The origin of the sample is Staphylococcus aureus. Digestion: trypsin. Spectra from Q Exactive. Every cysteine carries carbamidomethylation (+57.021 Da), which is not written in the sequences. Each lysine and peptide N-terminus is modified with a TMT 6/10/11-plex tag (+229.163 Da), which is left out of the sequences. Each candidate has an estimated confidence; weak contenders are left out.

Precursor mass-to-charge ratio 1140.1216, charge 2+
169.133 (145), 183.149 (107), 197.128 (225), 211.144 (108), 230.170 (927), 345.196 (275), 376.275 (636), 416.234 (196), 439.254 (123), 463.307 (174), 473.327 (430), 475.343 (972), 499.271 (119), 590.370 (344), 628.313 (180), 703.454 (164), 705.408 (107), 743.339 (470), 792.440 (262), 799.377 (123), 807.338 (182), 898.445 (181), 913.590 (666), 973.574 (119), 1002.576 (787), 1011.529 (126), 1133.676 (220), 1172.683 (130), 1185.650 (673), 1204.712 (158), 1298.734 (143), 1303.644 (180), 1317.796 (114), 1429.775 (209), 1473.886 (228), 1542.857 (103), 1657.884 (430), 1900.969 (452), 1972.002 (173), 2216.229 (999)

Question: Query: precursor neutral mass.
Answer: The neutral mass is 2278.229 Da, from (m/z − 1.00728) × 2.

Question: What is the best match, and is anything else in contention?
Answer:
1. DAM[+15.9949]ENGVLAGYPLIDVK, probability 99%

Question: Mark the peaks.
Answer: 230.170 intact tag | 345.196 b1 | 376.275 y1 | 416.234 b2 | 439.254 int. PLID | 475.343 y2 | 499.271 b3-CH4SO | 590.370 y3 | 628.313 b4-CH4SO | 703.454 y4 | 799.377 b6-CH4SO | 898.445 b7-CH4SO | 913.590 y6 | 1011.529 b8-CH4SO | 1133.676 y8 | 1204.712 y9 | 1317.796 y10 | 1473.886 y12

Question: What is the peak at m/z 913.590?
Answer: The signal at m/z 913.590 corresponds to y6, namely the last 6 residues (PLIDVK), charge 1+.